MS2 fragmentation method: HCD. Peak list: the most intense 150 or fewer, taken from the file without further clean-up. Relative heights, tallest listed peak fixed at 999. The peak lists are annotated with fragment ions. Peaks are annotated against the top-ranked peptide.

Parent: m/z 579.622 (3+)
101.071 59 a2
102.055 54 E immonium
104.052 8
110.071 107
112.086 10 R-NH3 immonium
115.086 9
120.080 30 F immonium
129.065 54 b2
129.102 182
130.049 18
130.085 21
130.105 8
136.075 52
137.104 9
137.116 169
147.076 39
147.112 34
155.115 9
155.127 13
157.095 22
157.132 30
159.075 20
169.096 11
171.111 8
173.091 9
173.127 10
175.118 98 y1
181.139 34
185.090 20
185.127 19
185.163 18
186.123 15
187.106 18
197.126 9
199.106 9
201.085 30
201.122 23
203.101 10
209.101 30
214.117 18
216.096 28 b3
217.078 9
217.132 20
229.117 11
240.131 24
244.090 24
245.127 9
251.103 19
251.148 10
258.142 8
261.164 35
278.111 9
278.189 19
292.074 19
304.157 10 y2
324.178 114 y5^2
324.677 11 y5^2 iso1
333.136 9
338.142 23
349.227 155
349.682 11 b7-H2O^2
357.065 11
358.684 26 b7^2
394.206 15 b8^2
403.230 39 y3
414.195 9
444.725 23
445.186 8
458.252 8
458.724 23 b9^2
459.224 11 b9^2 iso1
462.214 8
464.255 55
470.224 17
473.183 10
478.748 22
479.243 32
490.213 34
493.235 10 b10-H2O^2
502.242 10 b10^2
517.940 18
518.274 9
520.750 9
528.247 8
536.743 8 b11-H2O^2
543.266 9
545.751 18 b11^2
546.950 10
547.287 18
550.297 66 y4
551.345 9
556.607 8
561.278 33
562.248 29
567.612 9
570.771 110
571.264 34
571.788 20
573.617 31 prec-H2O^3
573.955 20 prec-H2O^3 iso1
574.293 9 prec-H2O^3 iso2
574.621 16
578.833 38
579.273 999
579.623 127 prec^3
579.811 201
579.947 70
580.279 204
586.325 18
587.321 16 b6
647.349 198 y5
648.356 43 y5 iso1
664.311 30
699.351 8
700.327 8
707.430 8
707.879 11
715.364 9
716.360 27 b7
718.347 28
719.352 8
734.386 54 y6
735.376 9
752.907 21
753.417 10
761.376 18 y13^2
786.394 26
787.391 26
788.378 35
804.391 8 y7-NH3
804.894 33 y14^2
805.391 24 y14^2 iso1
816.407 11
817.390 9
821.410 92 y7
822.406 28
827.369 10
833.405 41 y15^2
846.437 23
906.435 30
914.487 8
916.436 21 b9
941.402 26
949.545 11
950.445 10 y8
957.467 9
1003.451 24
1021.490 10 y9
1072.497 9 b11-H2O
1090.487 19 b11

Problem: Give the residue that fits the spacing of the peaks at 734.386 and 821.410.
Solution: The gap comes to 87.024. The residue that fits is serine (S), residue mass 87.032.

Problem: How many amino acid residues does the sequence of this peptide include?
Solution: Length: 16 residues.

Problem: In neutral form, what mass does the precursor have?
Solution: That works out to 1735.844 Da: (m/z − 1.00728) × 3.

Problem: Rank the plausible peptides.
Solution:
* AGSSRKEAESSPFVER	0.99

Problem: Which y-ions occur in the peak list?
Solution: y1, y2, y3, y4, y5, y6, y7, y8, y9, y13, y14 and y15.

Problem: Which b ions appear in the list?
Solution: b2, b3, b6, b7, b8, b9, b10 and b11.